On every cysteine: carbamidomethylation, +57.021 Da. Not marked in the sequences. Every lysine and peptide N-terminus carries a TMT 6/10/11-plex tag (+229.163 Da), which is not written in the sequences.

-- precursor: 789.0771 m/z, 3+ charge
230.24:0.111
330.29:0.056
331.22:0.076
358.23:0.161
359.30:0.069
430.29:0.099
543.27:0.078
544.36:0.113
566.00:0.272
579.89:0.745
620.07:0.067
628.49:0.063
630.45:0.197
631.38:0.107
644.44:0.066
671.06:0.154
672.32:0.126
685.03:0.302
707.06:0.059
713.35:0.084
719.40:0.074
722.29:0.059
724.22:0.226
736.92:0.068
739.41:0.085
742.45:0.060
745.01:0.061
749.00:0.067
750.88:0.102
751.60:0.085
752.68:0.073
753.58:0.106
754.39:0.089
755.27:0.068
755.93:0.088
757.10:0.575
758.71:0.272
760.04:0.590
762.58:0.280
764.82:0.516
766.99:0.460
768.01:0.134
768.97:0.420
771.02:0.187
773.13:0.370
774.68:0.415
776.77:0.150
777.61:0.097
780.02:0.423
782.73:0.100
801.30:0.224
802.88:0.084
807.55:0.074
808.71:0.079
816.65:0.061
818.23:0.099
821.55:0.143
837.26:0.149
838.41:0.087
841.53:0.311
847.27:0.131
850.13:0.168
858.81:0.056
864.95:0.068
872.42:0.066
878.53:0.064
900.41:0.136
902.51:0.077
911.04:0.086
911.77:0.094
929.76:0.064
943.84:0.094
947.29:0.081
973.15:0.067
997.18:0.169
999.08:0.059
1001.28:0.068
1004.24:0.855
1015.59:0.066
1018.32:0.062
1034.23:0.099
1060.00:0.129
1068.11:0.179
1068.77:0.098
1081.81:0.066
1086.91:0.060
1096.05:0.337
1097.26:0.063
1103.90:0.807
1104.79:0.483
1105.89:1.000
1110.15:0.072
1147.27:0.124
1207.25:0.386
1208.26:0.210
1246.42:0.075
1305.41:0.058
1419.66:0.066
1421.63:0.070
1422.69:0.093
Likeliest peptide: QWQEKPLCLGTSGSCR (confidence 99%)
Modified residues: only the fixed ones
Elemental formula: C95[13C]8H167N27[15N]2O30S2
Share of listed intensity explained: 33%
Bonds covered: 12 of 15
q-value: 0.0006
Taxon: Homo sapiens
Stretches of unproven order: P6-L7, G13-C15
Explained peaks:
y5: 566.00
y7: 724.22
y8: 837.26
y9: 997.18
y11: 1207.25
y12^2: 782.73
y13^2: 847.27
y14^2: 911.77
y15^2: 1004.24
b1: 358.23
b2: 544.36
b3: 672.32
b4: 801.30
b5^2: 579.89
b7^2: 685.03
b8^2: 764.82
b9^2: 821.55
b10^2: 850.13
b11^2: 900.41
b12^2: 943.84
b15^2: 1096.05
y7-17: 707.06
b8-18^2: 755.93
y8 isotope: 838.41
y11 isotope: 1208.26

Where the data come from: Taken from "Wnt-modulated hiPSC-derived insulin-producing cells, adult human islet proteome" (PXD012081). Derived from Homo sapiens. Sample conditions: run type: fraction series; material: hiPSC-derived pancreatic endocrine cells and adult pancreatic islets (mixed in TMT pool); extract: basic pH reversed-phase peptide fraction. Protein digestion was performed with trypsin. Note that the data were acquired on Orbitrap Fusion with CID fragmentation. Low-resolution MS/MS; allow 0.5 m/z on fragment masses.